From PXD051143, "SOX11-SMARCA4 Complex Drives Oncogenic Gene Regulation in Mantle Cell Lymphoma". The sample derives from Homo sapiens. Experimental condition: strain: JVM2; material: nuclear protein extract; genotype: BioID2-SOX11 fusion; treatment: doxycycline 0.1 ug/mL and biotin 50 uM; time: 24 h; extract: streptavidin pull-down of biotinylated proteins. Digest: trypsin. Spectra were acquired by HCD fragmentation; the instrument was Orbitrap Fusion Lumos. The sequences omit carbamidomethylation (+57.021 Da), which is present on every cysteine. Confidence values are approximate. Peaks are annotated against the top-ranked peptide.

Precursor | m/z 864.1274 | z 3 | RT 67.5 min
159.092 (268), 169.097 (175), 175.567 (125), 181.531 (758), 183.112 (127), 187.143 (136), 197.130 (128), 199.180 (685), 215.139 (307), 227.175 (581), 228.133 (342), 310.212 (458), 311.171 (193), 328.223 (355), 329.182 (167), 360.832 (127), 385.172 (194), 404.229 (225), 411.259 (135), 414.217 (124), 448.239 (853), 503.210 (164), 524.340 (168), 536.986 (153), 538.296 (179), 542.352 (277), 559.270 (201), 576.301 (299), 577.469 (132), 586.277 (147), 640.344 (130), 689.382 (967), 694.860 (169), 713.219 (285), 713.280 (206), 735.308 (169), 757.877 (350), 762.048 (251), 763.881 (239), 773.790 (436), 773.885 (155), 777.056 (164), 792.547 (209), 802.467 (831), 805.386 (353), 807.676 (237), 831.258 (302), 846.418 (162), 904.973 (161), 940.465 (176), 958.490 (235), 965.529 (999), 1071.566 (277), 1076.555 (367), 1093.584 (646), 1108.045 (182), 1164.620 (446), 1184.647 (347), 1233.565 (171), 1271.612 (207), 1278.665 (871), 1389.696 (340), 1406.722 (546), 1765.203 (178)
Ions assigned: 448.239 y4, 576.301 y5 +Q, 689.382 y6 +L, 802.467 y7 +L, 965.529 y8 +Y, 1093.584 y9 +Q, 1164.620 y10 +A, 1278.665 y11 +N, 1406.722 y12 +Q, 227.175 b2 +II, 328.223 b3 +T, 542.352 b5 +IT, 1071.566 b10, 1184.647 b11 +I, 559.270 y5-NH3, 1076.555 y9-NH3, 538.296 y9-H2O(2+), 1389.696 y12-NH3, 694.860 y12-H2O(2+), 310.212 b3-H2O, 524.340 b5-H2O, 199.180 a2, 187.143 IT-CO internal, 197.130 IT-H2O internal, 215.139 IT internal
Candidate peptides:
- IITITGTQDQIQNAQYLLQN[Deamidated]SVK	0.90
Formula: C113H188N30O39
Share of listed intensity explained: 57%
Protein match: Heterogeneous nuclear ribonucleoprotein K (HNRNPK, P61978)
Location: 434-456
Observed mass: 2589.360 Da